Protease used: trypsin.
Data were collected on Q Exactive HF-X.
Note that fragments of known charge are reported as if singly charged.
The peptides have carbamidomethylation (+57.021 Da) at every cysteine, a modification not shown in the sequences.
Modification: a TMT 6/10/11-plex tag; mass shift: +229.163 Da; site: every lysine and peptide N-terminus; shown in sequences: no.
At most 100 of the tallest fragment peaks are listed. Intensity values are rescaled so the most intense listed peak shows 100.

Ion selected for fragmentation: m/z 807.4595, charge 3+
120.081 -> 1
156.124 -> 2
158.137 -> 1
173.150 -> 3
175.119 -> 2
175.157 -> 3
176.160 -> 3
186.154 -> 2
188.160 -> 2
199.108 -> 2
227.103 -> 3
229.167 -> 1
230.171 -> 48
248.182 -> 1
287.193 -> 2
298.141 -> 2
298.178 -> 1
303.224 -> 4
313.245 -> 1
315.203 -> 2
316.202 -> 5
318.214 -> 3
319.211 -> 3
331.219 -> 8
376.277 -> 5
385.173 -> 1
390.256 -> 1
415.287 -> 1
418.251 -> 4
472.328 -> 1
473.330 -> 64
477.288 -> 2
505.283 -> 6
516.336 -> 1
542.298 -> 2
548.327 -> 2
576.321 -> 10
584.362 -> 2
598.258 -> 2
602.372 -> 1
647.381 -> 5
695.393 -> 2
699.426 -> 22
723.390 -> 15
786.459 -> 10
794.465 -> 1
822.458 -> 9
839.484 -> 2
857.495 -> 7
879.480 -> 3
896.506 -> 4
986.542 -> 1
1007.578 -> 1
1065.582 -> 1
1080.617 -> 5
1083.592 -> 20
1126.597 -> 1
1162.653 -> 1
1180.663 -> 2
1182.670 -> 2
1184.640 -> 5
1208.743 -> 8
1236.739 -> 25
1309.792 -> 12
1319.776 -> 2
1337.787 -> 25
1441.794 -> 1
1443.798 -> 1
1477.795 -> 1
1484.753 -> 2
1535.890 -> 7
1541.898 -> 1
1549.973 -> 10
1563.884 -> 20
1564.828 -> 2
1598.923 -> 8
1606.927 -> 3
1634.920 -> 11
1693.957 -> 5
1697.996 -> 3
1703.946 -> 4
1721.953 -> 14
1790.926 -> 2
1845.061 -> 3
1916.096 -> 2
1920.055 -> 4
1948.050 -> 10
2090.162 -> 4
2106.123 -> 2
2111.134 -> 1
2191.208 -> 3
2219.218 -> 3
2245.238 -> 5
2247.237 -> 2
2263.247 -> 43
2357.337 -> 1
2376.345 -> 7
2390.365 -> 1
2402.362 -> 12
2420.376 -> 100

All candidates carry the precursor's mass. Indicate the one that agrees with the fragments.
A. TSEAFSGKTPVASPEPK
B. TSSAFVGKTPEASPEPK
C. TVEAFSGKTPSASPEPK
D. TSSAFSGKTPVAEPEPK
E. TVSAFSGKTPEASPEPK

Answer: B
The matched b and y ions number 13 for A, 29 for B, 13 for C, 16 for D and 22 for E.

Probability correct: 99%
Peak identities: 376.277 y1, 473.330 y2, 602.372 y3, 699.426 y4, 786.459 y5, 857.495 y6, 986.542 y7, 1083.592 y8, 542.298 y8^2, 1184.640 y9, 1541.898 y10, 1598.923 y11, 1697.996 y12, 1845.061 y13, 1916.096 y14, 2090.162 y16, 331.219 b1, 418.251 b2, 505.283 b3, 576.321 b4, 723.390 b5, 822.458 b6, 879.480 b7, 1236.739 b8, 1337.787 b9, 1563.884 b11, 1634.920 b12, 1721.953 b13, 1948.050 b15, 584.362 y3-H2O, 839.484 y6-H2O, 1065.582 y8-H2O, 1319.776 b9-H2O, 1703.946 b13-H2O, 303.224 a1, 390.256 a2, 477.288 a3, 548.327 a4, 695.393 a5, 794.465 a6, 1208.743 a8, 1309.792 a9, 1535.890 a11, 1606.927 a12, 1693.957 a13, 1920.055 a15, 2420.376 p, 199.108 int(TP), 227.103 int(PE), 298.141 int(PEA), 385.173 int(PEAS), 415.287 int(GK), 516.336 int(GKT), 120.081 F immonium, 230.171 intact tag